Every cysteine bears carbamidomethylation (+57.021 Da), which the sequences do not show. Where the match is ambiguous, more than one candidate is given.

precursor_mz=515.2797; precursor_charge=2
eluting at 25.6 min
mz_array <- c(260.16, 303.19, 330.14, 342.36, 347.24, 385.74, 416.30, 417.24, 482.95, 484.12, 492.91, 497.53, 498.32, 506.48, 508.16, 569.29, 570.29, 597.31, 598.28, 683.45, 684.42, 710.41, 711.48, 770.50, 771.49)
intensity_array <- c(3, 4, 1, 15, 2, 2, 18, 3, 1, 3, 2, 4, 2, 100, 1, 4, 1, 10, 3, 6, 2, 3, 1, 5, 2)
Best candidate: QMSPGIIQR
Confidence in the match: confident, 98%
Close rivals: n/a
PTMs: none
Molecular formula: C43H76N14O13S
Mass error: +1.1 ppm
Share of listed intensity explained: 92%
Cleavages seen: 4 of 8
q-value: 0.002
Ions assigned: {"parent-18^2": 506.48, "y3": 416.30, "y6^2": 342.36, "b6-17": 597.31, "y6": 683.45, "y7": 770.50, "y5-17": 569.29, "y2": 303.19, "b6-17+i": 598.28, "y3+i": 417.24, "b7-17": 710.41, "b2": 260.16, "y7+i": 771.49, "y7^2": 385.74, "y6+i": 684.42, "y5-17+i": 570.29, "b3-17": 330.14, "b7-17+i": 711.48}

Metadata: Sample conditions: run type: standard; material: synthetic tryptic peptide pool. Tandem mass spectra were obtained on Orbitrap Fusion ETD by means of CID fragmentation. Fragment masses are of low resolution, good to about 0.5 m/z. These are synthetic peptides, not a digest.